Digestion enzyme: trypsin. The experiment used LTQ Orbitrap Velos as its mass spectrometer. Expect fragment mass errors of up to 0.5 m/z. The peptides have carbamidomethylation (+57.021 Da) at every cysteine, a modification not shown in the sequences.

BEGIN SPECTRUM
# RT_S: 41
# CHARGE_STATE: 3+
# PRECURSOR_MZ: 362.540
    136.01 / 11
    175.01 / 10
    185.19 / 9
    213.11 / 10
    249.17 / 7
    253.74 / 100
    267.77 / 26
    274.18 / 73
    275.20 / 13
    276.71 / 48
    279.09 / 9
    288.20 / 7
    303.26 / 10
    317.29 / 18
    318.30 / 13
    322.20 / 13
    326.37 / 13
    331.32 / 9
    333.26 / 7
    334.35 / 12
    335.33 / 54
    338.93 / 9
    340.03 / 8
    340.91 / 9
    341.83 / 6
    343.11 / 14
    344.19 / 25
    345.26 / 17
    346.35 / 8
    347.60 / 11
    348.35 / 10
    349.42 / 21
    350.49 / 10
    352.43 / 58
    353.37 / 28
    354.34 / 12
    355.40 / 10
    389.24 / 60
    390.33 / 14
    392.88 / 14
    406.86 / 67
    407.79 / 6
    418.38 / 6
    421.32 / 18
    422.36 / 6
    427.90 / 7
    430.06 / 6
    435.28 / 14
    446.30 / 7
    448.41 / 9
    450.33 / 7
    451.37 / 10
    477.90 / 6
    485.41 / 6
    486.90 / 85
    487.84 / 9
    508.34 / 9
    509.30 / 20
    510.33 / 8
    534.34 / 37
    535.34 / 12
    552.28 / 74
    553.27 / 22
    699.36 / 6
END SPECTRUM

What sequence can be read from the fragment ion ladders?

The precursor at m/z 362.540 with charge 3+ has a neutral mass of 1084.598 Da.

y-ion ladder, read starting at the C-terminus, from H2O plus a proton (19.018):
y1 175.01: +155.99 = R
y2 274.18: +99.17 = V
y3 389.24: +115.06 = D
y4 552.28: +163.04 = Y
MH+ - last y ion: 533.33 = a gap, left open

b series (read from the N-terminus; start 1.007, a proton):
b2 185.19: +184.18 = tentatively A + L/I, or P + S, order unknown
b3 322.20: +137.01 = H
b4 435.28: +113.08 = L/I
b5 534.34: +99.06 = V

Partial sequence: [184.18]HLVYDVR. L is written for L/I.

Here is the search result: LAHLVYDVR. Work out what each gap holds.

184.18 = LA (calculated 184.121)
The whole peptide comes to 1084.603 Da, against 1084.598 measured.

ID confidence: 99%
Peak assignments:
* 175.01 = y1
* 274.18 = y2
* 389.24 = y3
* 552.28 = y4
* 276.71 = y4^2
* 326.37 = y5^2
* 451.37 = y7^2
* 486.90 = y8^2
* 185.19 = b2
* 322.20 = b3
* 435.28 = b4
* 534.34 = b5
* 349.42 = b6^2
* 406.86 = b7^2
* 477.90 = y8-H2O^2
* 267.77 = b5^2 or y4-H2O^2
* 136.01 = immonium Y
* 390.33 = y3 isotope
* 535.34 = b5 isotope
* 553.27 = y4 isotope